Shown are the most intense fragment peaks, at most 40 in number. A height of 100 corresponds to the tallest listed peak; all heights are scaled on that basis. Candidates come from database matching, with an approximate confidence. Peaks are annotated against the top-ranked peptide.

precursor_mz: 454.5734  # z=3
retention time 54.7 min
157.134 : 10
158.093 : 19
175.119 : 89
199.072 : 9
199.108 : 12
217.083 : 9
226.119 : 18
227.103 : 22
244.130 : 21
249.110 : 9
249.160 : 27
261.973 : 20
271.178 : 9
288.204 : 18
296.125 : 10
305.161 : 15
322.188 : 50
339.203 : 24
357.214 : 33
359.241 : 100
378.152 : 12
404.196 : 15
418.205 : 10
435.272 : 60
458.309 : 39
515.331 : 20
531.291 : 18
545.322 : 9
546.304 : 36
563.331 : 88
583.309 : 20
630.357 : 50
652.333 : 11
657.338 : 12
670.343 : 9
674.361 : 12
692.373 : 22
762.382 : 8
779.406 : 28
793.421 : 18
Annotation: 175.119 is y1 +R; 322.188 is y2 +F; 435.272 is y3 +L; 563.331 is y4 +Q; 692.373 is y5 +E; 779.406 is y6 +S; 244.130 is b2 +DK; 357.214 is b3 +L; 583.309 is b5 +PE; 670.343 is b6 +S; 158.093 is y1-NH3; 305.161 is y2-NH3; 545.322 is y4-H2O; 546.304 is y4-NH3; 674.361 is y5-H2O; 762.382 is y6-NH3; 226.119 is b2-H2O; 227.103 is b2-NH3; 339.203 is b3-H2O; 652.333 is b6-H2O; 199.072 is int ES-H2O; 217.083 is int ES
Interpretation: DKLPESEQLFR (almost certain, 99%)
Modifications: none; Molecular formula: C60H96N16O20; Monoisotopic mass: 1360.6987 Da; Intensity explained: 60%; Backbone bonds with an ion: 8 of 10; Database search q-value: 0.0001; Organism: Chlamydomonas reinhardtii

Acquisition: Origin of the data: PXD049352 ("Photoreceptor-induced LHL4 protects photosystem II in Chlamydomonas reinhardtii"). Taxonomy: Chlamydomonas reinhardtii. Mildly lysed cells crosslinked with DMTMM, thylakoids purified and separated by BN-PAGE; LHL4 bands excised, re-crosslinked, in-gel digested; 180 min LC gradient, Orbitrap Exploris 480, stepped HCD, charge 3-8. The protease here was trypsin. Instrument for these spectra: Orbitrap Exploris 480.